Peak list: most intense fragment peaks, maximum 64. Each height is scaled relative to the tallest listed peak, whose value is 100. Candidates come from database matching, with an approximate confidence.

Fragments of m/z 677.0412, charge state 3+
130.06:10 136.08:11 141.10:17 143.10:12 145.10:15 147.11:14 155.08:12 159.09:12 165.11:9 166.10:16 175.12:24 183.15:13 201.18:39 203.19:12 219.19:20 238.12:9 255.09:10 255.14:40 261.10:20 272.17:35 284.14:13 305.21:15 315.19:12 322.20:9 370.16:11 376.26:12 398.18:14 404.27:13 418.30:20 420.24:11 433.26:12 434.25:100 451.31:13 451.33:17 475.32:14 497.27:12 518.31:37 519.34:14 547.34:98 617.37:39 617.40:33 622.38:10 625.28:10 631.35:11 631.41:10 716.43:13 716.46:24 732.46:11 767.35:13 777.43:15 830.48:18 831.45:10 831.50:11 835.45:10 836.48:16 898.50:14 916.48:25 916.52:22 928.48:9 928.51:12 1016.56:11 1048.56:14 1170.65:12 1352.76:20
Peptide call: [+304.2054]-EIPGTGGPWNVVFVPR 0.99
Mods: an iTRAQ 8-plex tag on the N-terminus; Elemental formula: C88[13C]7H145N24[15N]O24; Calculated mass: 2028.1099 Da; Error: -4.0 ppm; Explained intensity: 44%; Bonds covered: 11 of 15; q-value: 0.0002; Source protein: PNMA family member 6A (PNMA6A, A0ABI7VPZ3); Organism: Felis catus; Order not shown by the fragments: P3-G6, F13-V14
Identified fragments:
175.12  y1
272.17  y2
518.31  y4
617.37  y5
716.46  y6
830.48  y7
1016.56  y8
1170.65  y10
434.25  b1
547.34  b2
916.52  b7
255.14  y2-NH3
898.50  b7-H2O
519.34  a2
398.18  int PWN
159.09  imm W
305.21  intact tag

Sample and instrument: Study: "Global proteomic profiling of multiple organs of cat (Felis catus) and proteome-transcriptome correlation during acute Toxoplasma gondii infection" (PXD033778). The material is from Felis catus. Experimental condition: time: 7 days post-infection. Digestion: trypsin. The mass spectrometer was TripleTOF 5600.